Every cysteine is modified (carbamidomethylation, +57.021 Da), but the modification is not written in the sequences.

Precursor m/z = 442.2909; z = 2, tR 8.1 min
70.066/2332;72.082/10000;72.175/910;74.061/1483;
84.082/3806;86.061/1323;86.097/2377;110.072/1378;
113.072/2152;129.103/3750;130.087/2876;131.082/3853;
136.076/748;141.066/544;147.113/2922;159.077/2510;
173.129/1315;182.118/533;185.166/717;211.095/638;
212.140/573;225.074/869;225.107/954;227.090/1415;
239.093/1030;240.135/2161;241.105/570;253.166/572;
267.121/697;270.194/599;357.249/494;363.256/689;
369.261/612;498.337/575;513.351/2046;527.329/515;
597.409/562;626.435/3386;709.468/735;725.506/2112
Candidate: GTVIRPIK (confidence 0.99)
Formula: C40H74N12O10
Calculated monoisotopic mass: 882.5651 Da
Precursor error: +2.4 ppm
Explained intensity: 73%
Cleavages seen: 5 of 7
Neutral mass: 882.567 Da
Fragment ions:
mz,ion
70.066,P immonium
72.082,V immonium
74.061,T immonium
84.082,K-NH3 immonium
86.097,L/I immonium
129.103,y1-H2O
130.087,y1-NH3
131.082,a2
141.066,b2-H2O
147.113,y1
159.077,b2
240.135,b3-H2O
270.194,internal-IR
357.249,y3
363.256,y6++
369.261,internal-VIR
513.351,y4
527.329,b5
626.435,y5
725.506,y6

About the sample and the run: Sample from Nitrospira moscoviensis. Experimental condition: strain: M-1; genome: NZ_CP011801.1; material: cells; medium: NOB mineral salts medium with nitrite; setting: membrane bioreactor, steady state; extract: membrane protein fraction (DDM solubilised). Protease for the digest: trypsin. These spectra were measured on Q Exactive.